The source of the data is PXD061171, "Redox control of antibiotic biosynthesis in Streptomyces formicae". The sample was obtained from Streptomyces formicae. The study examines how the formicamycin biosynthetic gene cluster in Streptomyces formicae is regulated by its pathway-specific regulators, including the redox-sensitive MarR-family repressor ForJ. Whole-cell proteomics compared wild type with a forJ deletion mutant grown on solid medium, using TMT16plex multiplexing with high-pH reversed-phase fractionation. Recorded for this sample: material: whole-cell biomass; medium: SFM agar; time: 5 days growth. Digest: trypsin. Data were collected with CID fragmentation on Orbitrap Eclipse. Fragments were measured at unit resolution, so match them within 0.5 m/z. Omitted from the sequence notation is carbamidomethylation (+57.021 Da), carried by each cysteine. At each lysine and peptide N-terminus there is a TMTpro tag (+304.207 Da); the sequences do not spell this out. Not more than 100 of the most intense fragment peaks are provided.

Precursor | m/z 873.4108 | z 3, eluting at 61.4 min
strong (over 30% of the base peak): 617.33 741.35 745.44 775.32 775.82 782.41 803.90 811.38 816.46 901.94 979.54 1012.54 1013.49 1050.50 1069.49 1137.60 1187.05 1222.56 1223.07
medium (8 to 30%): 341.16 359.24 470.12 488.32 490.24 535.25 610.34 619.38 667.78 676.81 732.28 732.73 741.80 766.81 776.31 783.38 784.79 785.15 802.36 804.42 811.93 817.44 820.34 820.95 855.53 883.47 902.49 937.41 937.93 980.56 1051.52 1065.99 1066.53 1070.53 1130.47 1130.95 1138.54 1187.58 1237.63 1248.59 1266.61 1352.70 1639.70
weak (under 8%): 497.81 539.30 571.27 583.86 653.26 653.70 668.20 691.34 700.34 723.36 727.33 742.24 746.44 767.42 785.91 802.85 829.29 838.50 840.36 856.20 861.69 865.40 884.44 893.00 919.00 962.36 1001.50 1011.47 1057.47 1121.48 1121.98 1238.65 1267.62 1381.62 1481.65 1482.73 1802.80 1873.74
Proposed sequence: GQYETEGPADESAYAQEELAR (99%)
Formula: C105[13C]7H169N27[15N]2O43; Calculated mass: 2617.2105 Da; Protein match: N-formylglutamate deformylase (KY5_5272c, A0A291QEQ9); Location: 76-96; Neutral mass: 2617.211 Da
Labelled peaks:
  1012.54 b6
  979.54 y8
  816.46 y7
  811.38 b13-H2O(2+)
  1069.49 b7
  745.44 y6
  782.41 b4
  1137.60 y10
  1222.56 b20(2+)
  901.94 b14(2+)
  617.33 y5
  803.90 y15(2+)
  775.32 y14(2+)
  741.35 b11(2+)
  1187.05 b19(2+)
  1050.50 y9
  1013.49 b6 M+1
  1065.99 b17(2+)
  937.41 b15(2+)
  980.56 y8 M+1
  1130.47 b18(2+)
  1237.63 b9
  1070.53 b7 M+1
  817.44 y7 M+1
  883.47 b5
  855.53 a5
  1138.54 y10 M+1
  359.24 y3
  1266.61 y11
  488.32 y4
  619.38 b9(2+)
  732.28 b11-H2O(2+)
  667.78 b10-H2O(2+)
  1352.70 b10
  820.34 b13(2+)
  1639.70 b13
  1248.59 y11-H2O
  490.24 b2 or y8(2+)
  783.38 b4 M+1
  784.79 b12(2+)
  535.25 b7(2+)
  676.81 b10(2+)
  746.44 y6 M+1
  653.26 b3
  1802.80 b14
  1238.65 b9 M+1
  1381.62 y12
  583.86 b8(2+)
  1001.50 b16(2+)
  1481.65 b11
  1267.62 y11 M+1
  884.44 b5 M+1
  893.00 b14-H2O(2+)
  1482.73 b11 M+1
  919.00 y17(2+)
  1873.74 b15
  865.40 b5-H2O
  691.34 y12(2+)